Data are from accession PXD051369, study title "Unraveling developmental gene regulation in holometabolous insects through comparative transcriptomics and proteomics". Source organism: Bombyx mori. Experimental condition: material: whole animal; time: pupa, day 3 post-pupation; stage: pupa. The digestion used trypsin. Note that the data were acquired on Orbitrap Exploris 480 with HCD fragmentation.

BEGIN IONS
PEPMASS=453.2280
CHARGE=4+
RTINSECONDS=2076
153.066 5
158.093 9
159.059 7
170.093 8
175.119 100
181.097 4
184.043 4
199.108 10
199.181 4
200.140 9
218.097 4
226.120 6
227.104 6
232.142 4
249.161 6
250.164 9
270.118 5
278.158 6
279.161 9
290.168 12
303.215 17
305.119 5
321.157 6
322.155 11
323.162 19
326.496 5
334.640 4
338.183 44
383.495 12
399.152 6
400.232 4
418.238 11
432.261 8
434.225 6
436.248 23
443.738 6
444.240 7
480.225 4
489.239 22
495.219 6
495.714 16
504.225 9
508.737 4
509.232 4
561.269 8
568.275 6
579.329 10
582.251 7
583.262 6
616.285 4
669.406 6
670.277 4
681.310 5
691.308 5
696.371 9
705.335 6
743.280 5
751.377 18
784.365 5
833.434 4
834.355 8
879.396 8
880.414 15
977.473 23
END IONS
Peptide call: KPQDNLHPEGDFEKR
Confidence: firm
Mods: none | Formula: C78H120N24O26 | Calculated monoisotopic mass: 1808.8806 Da | Share of listed intensity explained: 49% | Bonds covered: 9 of 14 | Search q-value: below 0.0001 | Residues whose order the peaks leave open: P2-L6, G10-D11
Assignments: y1 at 175.119, y2 at 303.215, y3 at 432.261, y4 at 579.329, y4 2+ at 290.168, y6 at 751.377, y7 at 880.414, y8 at 977.473, y8 2+ at 489.239, y8 3+ at 326.496, y14 3+ at 561.269, b6 at 696.371, b7 at 833.434, b11 2+ at 616.285, y1-NH3 at 158.093, y13-NH3 2+ at 784.365, b4-H2O 2+ at 226.120, b12-NH3 2+ at 681.310, int. PE-CO at 199.108, int. PE at 227.104, int. PEGD at 399.152, int. DNLH at 480.225, int. PQDNL at 568.275, int. PQDNLH at 705.335